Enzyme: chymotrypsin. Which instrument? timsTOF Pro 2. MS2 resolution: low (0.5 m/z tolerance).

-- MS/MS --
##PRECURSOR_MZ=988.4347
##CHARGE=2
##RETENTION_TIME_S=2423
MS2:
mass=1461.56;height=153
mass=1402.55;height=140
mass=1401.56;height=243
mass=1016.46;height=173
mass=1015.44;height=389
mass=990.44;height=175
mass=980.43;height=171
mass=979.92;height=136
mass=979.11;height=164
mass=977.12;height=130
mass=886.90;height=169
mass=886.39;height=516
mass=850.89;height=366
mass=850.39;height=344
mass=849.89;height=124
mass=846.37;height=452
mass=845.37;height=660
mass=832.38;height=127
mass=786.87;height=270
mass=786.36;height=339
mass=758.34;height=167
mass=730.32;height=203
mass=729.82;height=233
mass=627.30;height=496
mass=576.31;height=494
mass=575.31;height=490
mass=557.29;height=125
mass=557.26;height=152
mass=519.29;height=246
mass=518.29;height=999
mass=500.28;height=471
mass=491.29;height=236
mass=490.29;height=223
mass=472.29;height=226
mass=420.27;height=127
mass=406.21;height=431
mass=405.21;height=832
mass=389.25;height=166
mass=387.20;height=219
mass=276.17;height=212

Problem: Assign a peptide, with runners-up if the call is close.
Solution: EFQIGPC(cam)EGISMGDHLW (near certain)

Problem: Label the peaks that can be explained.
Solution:
- 387.20: b3-H2O+
- 405.21: b3+
- 490.29: a4+
- 500.28: b4-H2O+
- 518.29: b4+
- 519.29: b4+ M+1
- 557.26: b5-H2O+
- 575.31: b5+
- 627.30: y5+
- 729.82: y13++
- 758.34: y6+
- 786.36: y14++
- 832.38: b7+
- 845.37: y7+
- 846.37: y7+ M+1
- 850.39: y15++
- 886.39: b16++
- 990.44: a9+
- 1015.44: y9+
- 1016.46: y9+ M+1
- 1401.56: y12+
- 1402.55: y12+ M+1